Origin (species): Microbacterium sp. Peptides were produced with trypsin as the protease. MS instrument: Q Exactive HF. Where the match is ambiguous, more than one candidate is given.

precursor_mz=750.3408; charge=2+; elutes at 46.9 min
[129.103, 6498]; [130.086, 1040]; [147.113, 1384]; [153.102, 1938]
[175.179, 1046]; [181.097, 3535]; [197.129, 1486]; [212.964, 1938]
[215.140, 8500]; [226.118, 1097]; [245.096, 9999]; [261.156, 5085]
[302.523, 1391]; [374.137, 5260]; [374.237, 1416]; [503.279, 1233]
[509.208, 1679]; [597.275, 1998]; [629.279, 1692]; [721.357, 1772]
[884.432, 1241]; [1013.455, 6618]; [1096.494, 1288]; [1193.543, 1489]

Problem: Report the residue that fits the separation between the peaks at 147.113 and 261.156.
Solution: Measured gap 114.043 versus residue mass 114.043: a match to asparagine (N).

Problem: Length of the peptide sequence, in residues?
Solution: Number of residues: 12.

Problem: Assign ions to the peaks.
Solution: 129.103 = y1-H2O | 130.086 = y1-NH3 | 147.113 = y1 | 215.140 = a2 | 245.096 = internal-PM[Oxidation] | 261.156 = y2 | 374.137 = internal-PM[Oxidation]E | 374.237 = y3 | 503.279 = y4 | 597.275 = y10-CH4SO^2 | 629.279 = y10^2 | 721.357 = y6 | 884.432 = y7 | 1013.455 = y8 | 1096.494 = y9-CH4SO | 1193.543 = y10-CH4SO

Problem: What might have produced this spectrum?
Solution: ELPM[Oxidation]EYAM[Oxidation]ELNK, 0.99

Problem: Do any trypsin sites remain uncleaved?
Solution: No.

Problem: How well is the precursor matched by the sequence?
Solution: A theoretical m/z of 750.3415 puts the error at -0.9 ppm.

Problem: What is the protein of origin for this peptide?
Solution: Fe-S cluster assembly protein SufB (MLI01_27390, A0A4Y4BBX2, Microbacterium maritypicum), residues 450 to 461 (other genes whose proteins hold it: 1).